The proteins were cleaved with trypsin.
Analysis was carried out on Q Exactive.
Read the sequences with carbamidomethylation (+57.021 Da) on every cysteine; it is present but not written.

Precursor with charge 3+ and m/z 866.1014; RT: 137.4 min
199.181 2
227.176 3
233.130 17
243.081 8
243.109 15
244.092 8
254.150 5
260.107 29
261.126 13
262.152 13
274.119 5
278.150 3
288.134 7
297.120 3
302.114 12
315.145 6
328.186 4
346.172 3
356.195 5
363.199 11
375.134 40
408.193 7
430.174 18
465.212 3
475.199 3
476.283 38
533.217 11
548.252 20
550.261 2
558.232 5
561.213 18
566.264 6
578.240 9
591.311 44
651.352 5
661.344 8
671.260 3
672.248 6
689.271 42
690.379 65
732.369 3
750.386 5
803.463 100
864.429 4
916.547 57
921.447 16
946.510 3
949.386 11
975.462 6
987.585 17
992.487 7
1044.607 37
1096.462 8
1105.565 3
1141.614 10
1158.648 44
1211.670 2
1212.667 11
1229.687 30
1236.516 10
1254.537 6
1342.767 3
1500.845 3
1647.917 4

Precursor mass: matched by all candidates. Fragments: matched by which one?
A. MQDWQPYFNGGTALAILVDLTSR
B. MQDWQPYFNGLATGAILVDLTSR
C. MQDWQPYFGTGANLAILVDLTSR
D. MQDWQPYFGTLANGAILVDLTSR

D.

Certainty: 99%
Ion assignments: 199.181 is int IL-28 | 227.176 is int IL | 233.130 is int PY-28 | 243.081 is b_2-17 | 243.109 is int ANG | 244.092 is int QD | 260.107 is b_2 | 261.126 is int PY | 262.152 is y_2 | 274.119 is int DW-28 | 302.114 is int DW | 315.145 is int WQ | 328.186 is int LVD | 346.172 is y_3-17 | 356.195 is int LANG | 363.199 is y_3 | 375.134 is b_3 | 408.193 is int PYF | 430.174 is int QDW | 465.212 is int PYFG | 476.283 is y_4 | 533.217 is a_4 | 558.232 is int QDWQ | 561.213 is b_4 | 566.264 is int PYFGT | 591.311 is y_5 | 671.260 is b_5-18 | 672.248 is b_5-17 | 689.271 is b_5 | 690.379 is y_6 | 803.463 is y_7 | 916.547 is y_8 | 949.386 is b_7 | 987.585 is y_9 | 1044.607 is y_10 | 1096.462 is b_8 | 1141.614 is y_11-17 | 1158.648 is y_11 | 1211.670 is y_12-18 | 1212.667 is y_12-17 | 1229.687 is y_12 | 1236.516 is b_10-18 | 1254.537 is b_10 | 1342.767 is y_13 | 1500.845 is y_15 | 1647.917 is y_16